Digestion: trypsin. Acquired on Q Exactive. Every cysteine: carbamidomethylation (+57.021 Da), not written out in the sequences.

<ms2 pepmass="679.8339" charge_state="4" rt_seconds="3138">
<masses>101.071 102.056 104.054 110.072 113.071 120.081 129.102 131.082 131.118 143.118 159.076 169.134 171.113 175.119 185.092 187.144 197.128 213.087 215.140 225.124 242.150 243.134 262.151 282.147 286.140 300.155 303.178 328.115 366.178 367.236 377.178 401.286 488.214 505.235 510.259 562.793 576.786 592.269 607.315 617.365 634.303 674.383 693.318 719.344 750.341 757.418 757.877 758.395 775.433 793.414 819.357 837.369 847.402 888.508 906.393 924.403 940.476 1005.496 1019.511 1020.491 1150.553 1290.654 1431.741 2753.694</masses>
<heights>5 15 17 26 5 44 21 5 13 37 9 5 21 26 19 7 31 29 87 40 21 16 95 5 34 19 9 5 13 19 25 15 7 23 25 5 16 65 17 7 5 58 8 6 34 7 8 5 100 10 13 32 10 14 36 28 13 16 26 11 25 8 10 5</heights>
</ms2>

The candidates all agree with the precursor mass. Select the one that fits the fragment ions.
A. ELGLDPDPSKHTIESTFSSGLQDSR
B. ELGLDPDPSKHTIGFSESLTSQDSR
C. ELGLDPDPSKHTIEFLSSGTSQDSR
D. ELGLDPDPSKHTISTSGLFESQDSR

ELGLDPDPSKHTIEFLSSGTSQDSR, choice C. b and y ions that find a matching peak: 8 for A, 10 for B, 12 for C and 9 for D.

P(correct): 99%
Assigned peaks: y(1) +R 175.119; y(2) +S 262.151; y(3) +D 377.178; y(4) +Q 505.235; y(5) +S 592.269; y(6) +T 693.318; y(7) +G 750.341; y(8) +S 837.369; y(9) +S 924.403; b(2) +EL 243.134; b(3) +G 300.155; b(17)(2+) 940.476; y(4)-17 488.214; y(8)-18 819.357; y(9)-18 906.393; b(2)-18 225.124; b(3)-18 282.147; b(5)-18 510.259; b(6)-18 607.315; b(14)-18(2+) 757.877; a(1) 102.056; a(2) 215.140; internal-GT-28 131.082; internal-LG-28 143.118; internal-GT 159.076; internal-LG 171.113; internal-PS 185.092; internal-DP 213.087; internal-GLD 286.140; internal-DPD 328.115; Imm-Q 101.071; Imm-H 110.072; Imm-F 120.081
Probable second peptide in the scan: IQVEHPVSEMITGTDIIR [z=3] - b(2) 242.150; y(3) 401.286; y(5) 617.365; y(6) 674.383; y(7) 775.433; b(9) 1019.511; b(10) 1150.553